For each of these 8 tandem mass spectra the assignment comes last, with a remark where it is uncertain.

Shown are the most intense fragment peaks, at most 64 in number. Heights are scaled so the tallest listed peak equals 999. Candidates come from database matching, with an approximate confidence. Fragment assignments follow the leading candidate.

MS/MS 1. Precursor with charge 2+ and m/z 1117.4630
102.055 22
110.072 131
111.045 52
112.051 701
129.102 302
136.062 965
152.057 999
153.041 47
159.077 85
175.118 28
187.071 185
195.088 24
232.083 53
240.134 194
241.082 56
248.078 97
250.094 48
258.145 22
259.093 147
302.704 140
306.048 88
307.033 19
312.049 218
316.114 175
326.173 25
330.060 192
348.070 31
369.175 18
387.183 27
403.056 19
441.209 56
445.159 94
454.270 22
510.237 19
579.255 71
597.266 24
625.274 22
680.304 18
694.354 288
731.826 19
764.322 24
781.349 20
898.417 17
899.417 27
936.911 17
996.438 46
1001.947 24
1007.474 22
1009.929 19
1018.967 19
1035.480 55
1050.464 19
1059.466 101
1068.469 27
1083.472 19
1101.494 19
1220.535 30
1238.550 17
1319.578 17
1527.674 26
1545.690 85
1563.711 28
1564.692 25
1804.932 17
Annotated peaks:
102.055 Imm-E
110.072 Imm-H
159.077 a2
187.071 b2
316.114 b3
441.209 y4
445.159 b4
510.237 y5-H3PO4
597.266 y6-H3PO4
625.274 b12-NH3^2+
781.349 b7-H2O
898.417 b8
1007.474 a9
1009.929 b20-H3PO4^2+
1035.480 b9
1068.469 prec-H3PO4^2+
1101.494 y12-H3PO4
1238.550 y13-H3PO4
1319.578 b13-H2O
1563.711 y16-H3PO4
Best candidate: DAEEKPEVHSGSATTSS(+79.97)HGEV
Estimated confidence: 35%
Could also be: DAEEKPEVHS(+79.97)GSATTSSHGEV (20%); DAEEKPEVHSGSATTS(+79.97)SHGEV (15%); DAEEKPEVHSGS(+79.97)ATTSSHGEV (10%)
Same sequence; the site is what is uncertain.
Protein's organism: Neurospora crassa | Neutral mass: 2232.911 Da

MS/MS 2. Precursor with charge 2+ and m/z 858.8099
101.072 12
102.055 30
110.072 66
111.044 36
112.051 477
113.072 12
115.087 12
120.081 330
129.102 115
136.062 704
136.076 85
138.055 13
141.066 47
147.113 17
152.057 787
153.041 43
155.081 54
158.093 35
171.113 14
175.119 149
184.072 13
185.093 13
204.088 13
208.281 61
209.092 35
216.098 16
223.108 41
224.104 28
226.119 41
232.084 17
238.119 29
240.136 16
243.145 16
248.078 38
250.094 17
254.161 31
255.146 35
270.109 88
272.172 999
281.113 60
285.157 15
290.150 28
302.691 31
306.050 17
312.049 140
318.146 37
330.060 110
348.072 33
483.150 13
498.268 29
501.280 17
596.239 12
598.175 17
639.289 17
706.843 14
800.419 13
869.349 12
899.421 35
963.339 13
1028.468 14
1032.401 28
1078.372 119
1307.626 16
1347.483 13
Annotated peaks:
102.055 Imm-E
110.072 Imm-H
136.076 Imm-Y
141.066 b2-H3PO4
158.093 y1-NH3
175.119 y1
254.161 y2-H2O
255.146 y2-NH3
270.109 b3-H3PO4
272.172 y2
318.146 int(PGY)
483.150 int(DDHD)
596.239 int(PGYYD)
639.289 y5
869.349 y7
1032.401 y8
1347.483 b12-H3PO4
Best candidate: S(+79.97)AEPGYYDDHDDPR
Estimated confidence: 98%
Modified residues: phosphorylation on S1 | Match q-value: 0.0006 | Protein's organism: Neurospora crassa | Neutral mass: 1715.605 Da | Order not fixed by the main ion series: S1-Y6, H10-D12

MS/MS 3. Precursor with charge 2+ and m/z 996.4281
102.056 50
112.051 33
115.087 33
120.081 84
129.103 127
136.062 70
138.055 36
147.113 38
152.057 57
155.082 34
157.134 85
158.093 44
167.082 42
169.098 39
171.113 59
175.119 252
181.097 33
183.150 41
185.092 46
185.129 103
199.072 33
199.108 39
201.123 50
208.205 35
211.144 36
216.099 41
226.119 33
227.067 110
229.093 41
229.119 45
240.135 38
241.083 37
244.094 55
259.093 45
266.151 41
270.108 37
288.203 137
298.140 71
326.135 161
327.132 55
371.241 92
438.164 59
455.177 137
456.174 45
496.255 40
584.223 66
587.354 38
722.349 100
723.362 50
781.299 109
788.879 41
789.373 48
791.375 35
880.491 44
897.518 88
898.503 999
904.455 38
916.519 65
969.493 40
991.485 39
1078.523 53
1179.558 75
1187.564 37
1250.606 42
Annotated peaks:
102.056 Imm-E
120.081 Imm-F
157.134 a2
158.093 y1-NH3
175.119 y1
185.129 b2
244.094 int(AGD)
496.255 y4
722.349 y6
791.375 y7-H3PO4
904.455 y8-H3PO4
991.485 y9-H3PO4
1078.523 y10-H3PO4
1179.558 y11-H3PO4
1250.606 y12-H3PO4
Best candidate: ALAGDSEATSSLS(+79.97)PESSFR
Estimated confidence: 85%
Modified residues: phosphorylation on S13 | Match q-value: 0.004 | Protein's organism: Neurospora crassa | Neutral mass: 1990.842 Da | Order not fixed by the main ion series: A1-L2, A3-S13, P14-E15, S16-F18

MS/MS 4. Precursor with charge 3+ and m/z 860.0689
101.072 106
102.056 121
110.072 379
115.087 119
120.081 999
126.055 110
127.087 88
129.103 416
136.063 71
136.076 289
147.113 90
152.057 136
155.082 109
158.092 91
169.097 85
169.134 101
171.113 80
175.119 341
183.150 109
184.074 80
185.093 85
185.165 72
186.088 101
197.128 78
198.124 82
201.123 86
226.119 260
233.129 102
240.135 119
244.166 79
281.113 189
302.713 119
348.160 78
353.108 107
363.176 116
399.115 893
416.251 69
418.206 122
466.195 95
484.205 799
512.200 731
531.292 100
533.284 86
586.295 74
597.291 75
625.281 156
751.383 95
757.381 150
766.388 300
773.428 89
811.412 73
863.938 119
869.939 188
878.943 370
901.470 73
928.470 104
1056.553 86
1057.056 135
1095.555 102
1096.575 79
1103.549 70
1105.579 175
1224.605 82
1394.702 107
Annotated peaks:
101.072 Imm-Q
102.056 Imm-E
110.072 Imm-H
158.092 y1-NH3
175.119 y1
363.176 int(PQH)
399.115 b4
418.206 y4-H3PO4
484.205 a5
512.200 b5
531.292 y5-H3PO4
533.284 int(PQHGI)
597.291 a6
625.281 b6
766.388 y14-H3PO4^2+
773.428 y7-H3PO4
878.943 y16-H3PO4^2+
901.470 y8-H3PO4
928.470 y17-H3PO4^2+
1095.555 y10-H3PO4
1224.605 y11-H3PO4
1394.702 y13-H3PO4
Best candidate: (-17.03)-QDGDIIVPQHGIEGHQELLS(+79.97)SSR
Estimated confidence: 40%
Could also be: (-17.03)-QDGDIIVPQHGIEGHQELLSSS(+79.97)R (35%); (-17.03)-QDGDIIVPQHGIEGHQELLSS(+79.97)SR (25%)
Same sequence; the site is what is uncertain.
Protein's organism: Neurospora crassa | Neutral mass: 2577.185 Da

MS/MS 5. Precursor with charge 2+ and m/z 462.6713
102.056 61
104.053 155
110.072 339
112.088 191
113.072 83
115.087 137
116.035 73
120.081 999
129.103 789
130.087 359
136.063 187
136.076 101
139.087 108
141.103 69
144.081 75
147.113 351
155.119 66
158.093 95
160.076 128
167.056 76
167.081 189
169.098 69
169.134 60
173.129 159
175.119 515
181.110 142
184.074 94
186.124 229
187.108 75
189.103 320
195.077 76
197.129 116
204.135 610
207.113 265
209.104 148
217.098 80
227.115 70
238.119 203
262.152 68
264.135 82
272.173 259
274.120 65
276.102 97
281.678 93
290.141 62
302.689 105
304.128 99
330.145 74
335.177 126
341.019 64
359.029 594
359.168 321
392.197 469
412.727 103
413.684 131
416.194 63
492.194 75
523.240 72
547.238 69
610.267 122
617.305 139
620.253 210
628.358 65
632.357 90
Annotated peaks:
104.053 Imm-M
120.081 Imm-F
129.103 y1-H2O
130.087 y1-NH3
147.113 y1
186.124 y2-H2O
187.108 y2-NH3
204.135 y2
217.098 b2-H3PO4
276.102 int(SMG)
304.128 b3-H3PO4
335.177 y3
392.197 y4
413.684 prec-H3PO4^2+
492.194 b5-H3PO4
523.240 y5
610.267 y6
Best candidate: S(+79.97)FSMGMGK
Estimated confidence: 99%
Modified residues: phosphorylation on S1 | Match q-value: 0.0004 | Protein's organism: Neurospora crassa | Neutral mass: 923.328 Da | Order not fixed by the main ion series: S1-F2

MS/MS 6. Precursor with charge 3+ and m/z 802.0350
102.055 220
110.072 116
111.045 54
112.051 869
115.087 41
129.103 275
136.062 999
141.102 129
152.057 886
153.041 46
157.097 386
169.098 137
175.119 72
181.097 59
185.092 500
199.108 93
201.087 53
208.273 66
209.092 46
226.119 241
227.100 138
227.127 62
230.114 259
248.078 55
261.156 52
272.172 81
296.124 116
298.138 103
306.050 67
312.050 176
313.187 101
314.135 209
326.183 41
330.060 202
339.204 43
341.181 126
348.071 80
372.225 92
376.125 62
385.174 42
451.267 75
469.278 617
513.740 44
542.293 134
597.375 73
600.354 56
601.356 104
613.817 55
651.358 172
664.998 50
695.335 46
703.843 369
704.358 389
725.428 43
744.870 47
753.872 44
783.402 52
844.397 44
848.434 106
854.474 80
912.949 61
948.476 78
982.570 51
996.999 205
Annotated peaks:
102.055 Imm-E
129.103 y1-H2O
157.097 a2
185.092 b2
296.124 b3-H2O
298.138 int(EPA)
314.135 b3
372.225 y3
385.174 int(PAES)
451.267 y4-H2O
469.278 y4
597.375 y5
725.428 y6
848.434 y15-H3PO4^2+
854.474 y7
912.949 y16-H3PO4^2+
948.476 y17-H3PO4^2+
982.570 y8
996.999 y18-H3PO4^2+
Best candidate: SPEPAESAS(+79.97)EDELKEQKPPQK
Estimated confidence: 50%
Could also be: SPEPAES(+79.97)ASEDELKEQKPPQK (50%)
Same sequence; the site is what is uncertain.
Protein's organism: Neurospora crassa | Neutral mass: 2403.083 Da

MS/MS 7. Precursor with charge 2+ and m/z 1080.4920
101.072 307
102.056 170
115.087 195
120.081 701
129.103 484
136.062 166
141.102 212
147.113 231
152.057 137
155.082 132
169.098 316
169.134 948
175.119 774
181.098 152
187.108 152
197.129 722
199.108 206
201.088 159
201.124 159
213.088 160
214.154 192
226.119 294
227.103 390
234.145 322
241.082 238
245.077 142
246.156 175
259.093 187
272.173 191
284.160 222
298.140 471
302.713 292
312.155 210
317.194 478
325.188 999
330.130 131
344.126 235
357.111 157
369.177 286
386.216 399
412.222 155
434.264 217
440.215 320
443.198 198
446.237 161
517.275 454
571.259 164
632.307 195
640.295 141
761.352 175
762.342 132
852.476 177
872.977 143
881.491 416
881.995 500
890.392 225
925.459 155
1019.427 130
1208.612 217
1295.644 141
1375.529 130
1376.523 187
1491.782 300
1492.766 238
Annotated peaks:
101.072 Imm-Q
102.056 Imm-E
175.119 y1
344.126 b3
386.216 y3
443.198 b4
571.259 b5
925.459 y8-H3PO4
1208.612 y11-H3PO4
1295.644 y12-H3PO4
1491.782 y14-H3PO4
Best candidate: MDPVQPVSPVSPLMES(+79.97)PNR
Estimated confidence: 85%
Modified residues: phosphorylation on S16 | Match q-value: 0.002 | Protein's organism: Neurospora crassa | Neutral mass: 2158.969 Da | Order not fixed by the main ion series: M1-P3, P6-S16, P17-N18

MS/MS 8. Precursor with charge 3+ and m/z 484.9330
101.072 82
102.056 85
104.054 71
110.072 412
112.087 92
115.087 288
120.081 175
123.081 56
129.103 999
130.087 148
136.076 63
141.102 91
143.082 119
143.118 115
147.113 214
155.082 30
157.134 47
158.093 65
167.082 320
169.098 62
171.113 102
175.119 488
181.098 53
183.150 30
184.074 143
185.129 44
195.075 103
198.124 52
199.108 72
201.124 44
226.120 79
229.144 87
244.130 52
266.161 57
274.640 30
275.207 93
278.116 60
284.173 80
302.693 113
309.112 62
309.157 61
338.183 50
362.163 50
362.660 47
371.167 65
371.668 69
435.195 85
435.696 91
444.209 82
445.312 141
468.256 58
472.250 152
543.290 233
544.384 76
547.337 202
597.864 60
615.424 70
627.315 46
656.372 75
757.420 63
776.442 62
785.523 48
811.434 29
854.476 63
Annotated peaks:
102.056 Imm-E
115.087 a2
129.103 y1-H2O
130.087 y1-NH3
143.082 b2
147.113 y1
244.130 a3
275.207 y2
445.312 y4
544.384 y5
615.424 y6
627.315 b7-H3PO4
785.523 y8
811.434 b9-H3PO4
Best candidate: AAES(+79.97)KTGLAVGLKK
Estimated confidence: 65%
Could also be: AAESKT(+79.97)GLAVGLKK (35%)
Same sequence; the site is what is uncertain.
Protein's organism: Neurospora crassa | Neutral mass: 1451.777 Da

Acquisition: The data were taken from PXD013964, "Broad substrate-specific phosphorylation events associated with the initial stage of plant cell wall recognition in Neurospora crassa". The sample analysed here came from Neurospora crassa. The proteins were cleaved with trypsin. Spectra were acquired on Q Exactive.